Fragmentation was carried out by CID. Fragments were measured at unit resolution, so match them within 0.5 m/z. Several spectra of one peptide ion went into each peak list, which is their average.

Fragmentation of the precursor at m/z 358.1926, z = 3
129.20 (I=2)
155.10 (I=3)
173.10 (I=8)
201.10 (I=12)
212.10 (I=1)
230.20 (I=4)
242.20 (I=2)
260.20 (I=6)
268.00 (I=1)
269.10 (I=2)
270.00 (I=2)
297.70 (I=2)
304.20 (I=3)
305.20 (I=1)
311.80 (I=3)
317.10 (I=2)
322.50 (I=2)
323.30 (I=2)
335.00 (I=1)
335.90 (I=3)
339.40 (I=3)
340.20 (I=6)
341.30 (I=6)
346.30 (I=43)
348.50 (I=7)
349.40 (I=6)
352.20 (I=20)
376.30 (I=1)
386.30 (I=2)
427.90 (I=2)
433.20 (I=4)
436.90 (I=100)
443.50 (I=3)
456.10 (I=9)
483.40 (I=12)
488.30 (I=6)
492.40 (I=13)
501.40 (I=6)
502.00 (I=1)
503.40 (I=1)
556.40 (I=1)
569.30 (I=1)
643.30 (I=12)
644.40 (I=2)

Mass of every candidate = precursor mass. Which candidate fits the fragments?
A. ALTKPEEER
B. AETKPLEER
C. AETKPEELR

B.

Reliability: 99%
Peak annotations: 304.20: y2, 433.20: y3, 643.30: y5, 386.30: y6^2, 436.90: y7^2, 501.40: y8^2, 201.10: b2, 492.40: y8-H2O^2, 173.10: a2, 352.20: p-H2O^3, 644.40: y5+i